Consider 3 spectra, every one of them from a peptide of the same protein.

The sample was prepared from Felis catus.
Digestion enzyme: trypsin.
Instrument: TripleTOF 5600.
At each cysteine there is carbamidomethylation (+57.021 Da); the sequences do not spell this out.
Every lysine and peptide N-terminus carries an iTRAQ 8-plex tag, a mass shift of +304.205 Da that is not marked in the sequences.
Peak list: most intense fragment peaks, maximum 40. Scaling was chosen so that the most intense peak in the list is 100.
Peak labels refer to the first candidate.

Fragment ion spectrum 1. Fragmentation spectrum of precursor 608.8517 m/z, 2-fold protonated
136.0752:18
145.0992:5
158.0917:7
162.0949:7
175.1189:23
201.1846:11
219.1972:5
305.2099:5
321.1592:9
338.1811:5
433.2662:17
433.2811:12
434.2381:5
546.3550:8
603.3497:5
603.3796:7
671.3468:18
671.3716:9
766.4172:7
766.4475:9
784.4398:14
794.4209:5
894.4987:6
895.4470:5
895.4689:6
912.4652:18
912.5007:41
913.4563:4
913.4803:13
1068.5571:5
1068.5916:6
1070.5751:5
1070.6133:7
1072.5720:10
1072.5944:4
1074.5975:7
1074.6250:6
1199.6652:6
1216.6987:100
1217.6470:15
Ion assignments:
y1: 175.1189
y2: 338.1811
y5: 671.3468
y6: 784.4398
b1: 433.2662
b2: 546.3550
b3: 603.3796
b4: 766.4475
y1-NH3: 158.0917
y2-NH3: 321.1592
y3-NH3: 434.2381
precursor: 1216.6987
imm. Y: 136.0752
intact tag: 305.2099
Peptide: QIGYIYR, probability 99%

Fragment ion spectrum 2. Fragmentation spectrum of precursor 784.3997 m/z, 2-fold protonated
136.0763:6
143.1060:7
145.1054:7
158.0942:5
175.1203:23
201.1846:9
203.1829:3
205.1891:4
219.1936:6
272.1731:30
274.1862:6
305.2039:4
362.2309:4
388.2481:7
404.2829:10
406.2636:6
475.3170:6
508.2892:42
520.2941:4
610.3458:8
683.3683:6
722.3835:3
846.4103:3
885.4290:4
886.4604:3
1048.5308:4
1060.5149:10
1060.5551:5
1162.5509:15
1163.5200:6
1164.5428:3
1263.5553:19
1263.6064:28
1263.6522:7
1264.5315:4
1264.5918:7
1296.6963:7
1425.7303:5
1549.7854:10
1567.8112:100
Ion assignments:
y1: 175.1203
y2: 274.1862
y4: 508.2892
y6: 722.3835
y7: 885.4290
y8: 1048.5308
y9: 1162.5509
b1: 406.2636
b2: 520.2941
b3: 683.3683
b6: 1060.5149
y1-NH3: 158.0942
precursor: 1567.8112
imm. Y: 136.0763
Peptide: TNYYVDFSVR, probability 99%

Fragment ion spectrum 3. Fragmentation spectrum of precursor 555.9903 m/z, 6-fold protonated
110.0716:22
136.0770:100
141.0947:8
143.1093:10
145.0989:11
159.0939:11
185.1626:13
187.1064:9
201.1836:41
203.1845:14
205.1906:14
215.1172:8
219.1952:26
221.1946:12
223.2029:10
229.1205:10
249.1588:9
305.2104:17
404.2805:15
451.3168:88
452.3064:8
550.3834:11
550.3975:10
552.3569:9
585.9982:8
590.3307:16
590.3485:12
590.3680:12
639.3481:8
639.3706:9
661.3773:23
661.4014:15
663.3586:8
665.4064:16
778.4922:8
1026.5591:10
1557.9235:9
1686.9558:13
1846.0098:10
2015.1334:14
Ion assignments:
y1: 451.3168
y2: 550.3834
y3: 665.4064
y4: 778.4922
b1: 404.2805
b3: 590.3485
b4: 661.3773
b7: 1026.5591
b9: 1557.9235
b10: 1686.9558
b13^3+: 639.3706
b14: 2015.1334
imm. H: 110.0716
imm. Y: 136.0770
intact tag: 305.2104
Peptide: VADAHLDKVESAAVYYLVLDVK, probability 99%

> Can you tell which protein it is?
Histidine-rich glycoprotein (HRG, A0ABI7ZG80).

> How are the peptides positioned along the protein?
VADAHLDKVESAAVYYLVLDVK (70-91), TNYYVDFSVR (208-217), QIGYIYR (489-495).

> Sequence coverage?
Together they cover 39 out of 571 residues (7%).